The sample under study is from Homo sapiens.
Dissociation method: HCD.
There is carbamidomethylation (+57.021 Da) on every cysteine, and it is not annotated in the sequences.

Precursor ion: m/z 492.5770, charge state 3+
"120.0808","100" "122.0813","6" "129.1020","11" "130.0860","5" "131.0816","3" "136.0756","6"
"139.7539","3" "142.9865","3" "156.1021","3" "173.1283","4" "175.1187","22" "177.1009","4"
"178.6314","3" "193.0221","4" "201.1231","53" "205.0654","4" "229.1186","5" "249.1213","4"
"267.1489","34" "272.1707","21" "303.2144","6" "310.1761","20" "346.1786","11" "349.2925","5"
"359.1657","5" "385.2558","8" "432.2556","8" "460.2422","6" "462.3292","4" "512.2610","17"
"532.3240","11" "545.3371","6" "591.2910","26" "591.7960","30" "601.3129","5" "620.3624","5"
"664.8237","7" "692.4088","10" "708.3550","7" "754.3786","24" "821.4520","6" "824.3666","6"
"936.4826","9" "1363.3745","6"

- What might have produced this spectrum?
  FFGTSDEFIEKR
Confidence: high, 99%

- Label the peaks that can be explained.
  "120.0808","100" [immonium F] "122.0813","6" [?] "129.1020","11" [?] "130.0860","5" [?] "131.0816","3" [?] "136.0756","6" [?]
"139.7539","3" [?] "142.9865","3" [?] "156.1021","3" [?] "173.1283","4" [?] "175.1187","22" [y1] "177.1009","4" [?]
"178.6314","3" [?] "193.0221","4" [?] "201.1231","53" [?] "205.0654","4" [?] "229.1186","5" [?] "249.1213","4" [?]
"267.1489","34" [a2] "272.1707","21" [?] "303.2144","6" [y2] "310.1761","20" [?] "346.1786","11" [?] "349.2925","5" [?]
"359.1657","5" [?] "385.2558","8" [?] "432.2556","8" [y3] "460.2422","6" [?] "462.3292","4" [?] "512.2610","17" [y8^2]
"532.3240","11" [?] "545.3371","6" [y4] "591.2910","26" [y10^2] "591.7960","30" [y10^2 isotope] "601.3129","5" [?] "620.3624","5" [?]
"664.8237","7" [y11^2] "692.4088","10" [y5] "708.3550","7" [?] "754.3786","24" [?] "821.4520","6" [y6] "824.3666","6" [?]
"936.4826","9" [y7] "1363.3745","6" [?]

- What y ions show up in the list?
  y1, y2, y3, y4, y5, y6, y7, y8, y10 and y11.

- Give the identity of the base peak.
  m/z 120.0808 is due to immonium F, that is, the immonium ion of phenylalanine.

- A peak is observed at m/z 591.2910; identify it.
  Assignment for m/z 591.2910: y10^2, i.e. the last 10 residues (GTSDEFIEKR), charge 2+.